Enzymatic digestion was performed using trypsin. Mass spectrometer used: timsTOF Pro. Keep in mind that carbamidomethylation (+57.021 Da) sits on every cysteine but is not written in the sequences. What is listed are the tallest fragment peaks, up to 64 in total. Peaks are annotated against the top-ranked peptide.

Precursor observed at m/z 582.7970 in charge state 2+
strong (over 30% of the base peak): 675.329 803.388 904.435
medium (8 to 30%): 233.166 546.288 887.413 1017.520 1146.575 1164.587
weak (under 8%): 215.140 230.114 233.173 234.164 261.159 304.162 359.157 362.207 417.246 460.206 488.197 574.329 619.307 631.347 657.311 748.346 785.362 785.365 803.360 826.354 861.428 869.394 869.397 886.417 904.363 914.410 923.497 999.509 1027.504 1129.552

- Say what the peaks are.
  304.162 y2 +ER | 417.246 y3 +I | 546.288 y4 +E | 675.329 y5 +E | 803.388 y6 +Q | 904.435 y7 +T | 1017.520 y8 +I | 261.159 b2 +FI | 362.207 b3 +T | 619.307 b5 +QE | 748.346 b6 +E | 861.428 b7 +I | 886.417 y7-H2O | 887.413 y7-NH3 | 999.509 y8-H2O | 233.166 a2 | 1164.587 precursor | 215.140 IT internal | 230.114 TQ internal | 359.157 TQE internal | 488.197 TQEE internal

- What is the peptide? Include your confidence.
    FITQEEIER | 0.99

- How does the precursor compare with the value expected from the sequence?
  We calculate m/z 582.7984, so the error is -2.4 ppm.